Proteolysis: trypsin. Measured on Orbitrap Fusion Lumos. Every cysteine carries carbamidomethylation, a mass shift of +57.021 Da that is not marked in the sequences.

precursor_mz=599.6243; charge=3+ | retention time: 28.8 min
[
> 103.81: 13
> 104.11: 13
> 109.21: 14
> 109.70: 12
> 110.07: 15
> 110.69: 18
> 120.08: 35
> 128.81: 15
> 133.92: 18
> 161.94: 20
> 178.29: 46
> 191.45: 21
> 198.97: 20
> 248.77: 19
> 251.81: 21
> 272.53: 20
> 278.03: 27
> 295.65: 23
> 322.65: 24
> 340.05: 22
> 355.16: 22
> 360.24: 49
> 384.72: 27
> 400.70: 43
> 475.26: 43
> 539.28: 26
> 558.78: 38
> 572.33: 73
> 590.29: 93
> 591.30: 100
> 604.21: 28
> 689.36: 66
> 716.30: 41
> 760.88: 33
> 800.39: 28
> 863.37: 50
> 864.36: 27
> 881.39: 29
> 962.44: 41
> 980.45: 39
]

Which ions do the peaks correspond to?
590.29 y5, 689.36 y6, 863.37 b7-H2O, 360.24 y3, 400.70 y7-NH3++, 475.26 y4, 716.30 b6-H2O, 962.44 b8-H2O, 980.45 b8, 120.08 F immonium, 760.88 y13++, 881.39 b7, 800.39 y7-NH3, 295.65 y5++

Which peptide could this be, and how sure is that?
EFEDRGFVQVDDGRK (confidence 99%)

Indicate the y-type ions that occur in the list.
y3, y4, y5, y6 and y13.

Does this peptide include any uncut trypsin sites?
The number of missed sites is 2: after R5 and R14.

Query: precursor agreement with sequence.
A theoretical m/z of 599.6236 puts the error at +1.2 ppm.

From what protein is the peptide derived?
Arginine--tRNA ligase, cytoplasmic (RARS1, P54136), residues 348 to 362.